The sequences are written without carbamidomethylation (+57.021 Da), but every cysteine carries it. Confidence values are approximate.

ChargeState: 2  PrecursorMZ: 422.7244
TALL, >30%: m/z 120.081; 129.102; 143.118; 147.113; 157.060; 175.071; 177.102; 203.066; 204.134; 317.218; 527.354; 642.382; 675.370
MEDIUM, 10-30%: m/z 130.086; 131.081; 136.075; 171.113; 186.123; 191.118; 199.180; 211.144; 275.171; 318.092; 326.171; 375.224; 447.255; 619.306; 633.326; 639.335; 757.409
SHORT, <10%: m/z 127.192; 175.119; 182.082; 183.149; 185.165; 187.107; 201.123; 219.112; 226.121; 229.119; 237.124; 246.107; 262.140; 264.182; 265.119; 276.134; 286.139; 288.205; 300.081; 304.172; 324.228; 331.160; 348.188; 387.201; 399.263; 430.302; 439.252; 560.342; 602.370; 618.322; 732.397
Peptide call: SDDPLLGK
Confidence: 99%
Mods: none
Formula: C36H61N9O14
Monoisotopic mass: 843.4338 Da
Precursor mass error: +0.5 ppm
Matched intensity: 62%
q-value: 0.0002
Protein: Guanine nucleotide-binding protein subunit gamma (Gng11, A0A2B4SQW7)
Observed mass: 843.434 Da
Annotation: 204.134 y2+ | 527.354 y5+ | 203.066 b2+ | 175.071 a2+ | 143.118 LG-CO internal | 642.382 y6+ | 317.218 y3+ | 129.102 y1-H2O+ | 147.113 y1+ | 326.171 DPL internal | 186.123 y2-H2O+ | 318.092 b3+ | 757.409 y7+ | 211.144 PL internal | 171.113 LG internal | 130.086 y1-NH3+ | 430.302 y4+ | 264.182 y5++ | 324.228 PLL internal | 183.149 PL-CO internal | 187.107 y2-NH3+ | 300.081 b3-H2O+ | 439.252 DPLL internal

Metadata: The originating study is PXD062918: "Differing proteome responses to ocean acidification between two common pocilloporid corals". Sampled organism(s): Stylophora pistillata. Sample conditions: material: whole body tissue; treatment: seawater pCO2 ~480 ppm (control); time: 62 days; medium: seawater at 28 C; method: Q Exactive HF, label-free. Digestion was done with trypsin. Which fragmentation method? HCD.